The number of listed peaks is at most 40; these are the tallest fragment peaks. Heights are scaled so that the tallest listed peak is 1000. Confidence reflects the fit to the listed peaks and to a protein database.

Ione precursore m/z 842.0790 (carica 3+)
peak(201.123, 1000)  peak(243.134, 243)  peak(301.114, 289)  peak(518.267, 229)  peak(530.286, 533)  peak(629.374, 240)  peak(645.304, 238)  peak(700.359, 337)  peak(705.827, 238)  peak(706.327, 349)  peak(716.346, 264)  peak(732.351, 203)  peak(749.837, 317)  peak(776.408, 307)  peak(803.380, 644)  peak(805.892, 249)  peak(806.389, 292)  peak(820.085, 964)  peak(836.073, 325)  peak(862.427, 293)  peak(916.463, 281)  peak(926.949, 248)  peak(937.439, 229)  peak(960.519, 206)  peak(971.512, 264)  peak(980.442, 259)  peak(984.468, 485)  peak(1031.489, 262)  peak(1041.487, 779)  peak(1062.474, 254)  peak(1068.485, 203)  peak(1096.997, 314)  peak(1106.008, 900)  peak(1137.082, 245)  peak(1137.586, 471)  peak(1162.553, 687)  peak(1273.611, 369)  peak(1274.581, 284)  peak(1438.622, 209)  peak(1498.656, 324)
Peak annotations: y4 530.286, y5 645.304, y6 716.346, y7 803.380, y8 916.463, y9 1031.489, y12 1274.581, y13++ 706.327, y14 1498.656, y14++ 749.837, y15++ 806.389, y17++ 926.949, y18++ 984.468, y19++ 1041.487, y20++ 1106.008, y21++ 1162.553, b2 201.123, y20-H2O++ 1096.997, precursor-H2O+++ 836.073, internal LE 243.134
Peptide candidates:
  SLLENDQLLSHGGQ[Deamidated]DLSADAFHR (65%)
  SLLENDQ[Deamidated]LLSHGGQDLSADAFHR (30%)
The peaks do not settle the modification site.

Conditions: Sample from Homo sapiens. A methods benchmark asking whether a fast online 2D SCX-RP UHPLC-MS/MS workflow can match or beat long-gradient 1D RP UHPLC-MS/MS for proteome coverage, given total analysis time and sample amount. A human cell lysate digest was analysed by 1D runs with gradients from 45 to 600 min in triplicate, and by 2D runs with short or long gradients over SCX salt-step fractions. The peptides come from proteins digested with trypsin. MS2 fragmentation method: HCD.